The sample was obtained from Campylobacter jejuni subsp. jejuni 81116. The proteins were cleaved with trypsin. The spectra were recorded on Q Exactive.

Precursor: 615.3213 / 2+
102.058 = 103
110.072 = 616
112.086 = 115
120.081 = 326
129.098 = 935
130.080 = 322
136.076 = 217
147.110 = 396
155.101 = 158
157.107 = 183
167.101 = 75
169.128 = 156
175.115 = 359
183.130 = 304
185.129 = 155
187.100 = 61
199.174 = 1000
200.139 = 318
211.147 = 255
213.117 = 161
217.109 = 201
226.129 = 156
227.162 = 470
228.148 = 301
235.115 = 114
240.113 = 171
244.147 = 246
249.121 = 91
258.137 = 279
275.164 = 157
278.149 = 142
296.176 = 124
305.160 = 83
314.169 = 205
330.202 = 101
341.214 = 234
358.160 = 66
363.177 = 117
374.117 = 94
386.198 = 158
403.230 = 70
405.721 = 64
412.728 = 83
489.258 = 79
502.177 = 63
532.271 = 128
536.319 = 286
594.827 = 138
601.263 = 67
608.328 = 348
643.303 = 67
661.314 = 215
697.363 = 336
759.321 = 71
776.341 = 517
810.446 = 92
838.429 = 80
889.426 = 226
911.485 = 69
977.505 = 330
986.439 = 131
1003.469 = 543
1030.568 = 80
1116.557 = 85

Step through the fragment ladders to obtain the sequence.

The neutral mass calculated from the precursor m/z 615.3213 and charge 2+ is 1228.628 Da.

y-ion series, C-terminus onward, starting at 19.018 (water plus a proton):
y ion 403.230: +384.212 = residues not identified by this step
y ion 532.271: +129.041 = E
y ion 661.314: +129.043 = E
y ion 776.341: +115.027 = D
y ion 889.426: +113.085 = L/I
y ion 1003.469: +114.043 = N
y ion 1116.557: +113.088 = L/I
MH+ minus the last y ion: 113.08 = L/I

Combined: LLNLDEE(384.212 Da). These steps give only the mass of each gap. Any L could be I.

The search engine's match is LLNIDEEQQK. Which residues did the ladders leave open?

- QQK: calculated 384.212, observed 384.212
Whole peptide: calculated 1228.630 Da, measured 1228.628.

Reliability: almost certain, 99%
Identified fragments:
mz,ion
403.230,y3
532.271,y4
661.314,y5
776.341,y6
889.426,y7
1003.469,y8
1116.557,y9
341.214,b3
386.198,y3-NH3
643.303,y5-H2O
759.321,y6-NH3
986.439,y8-NH3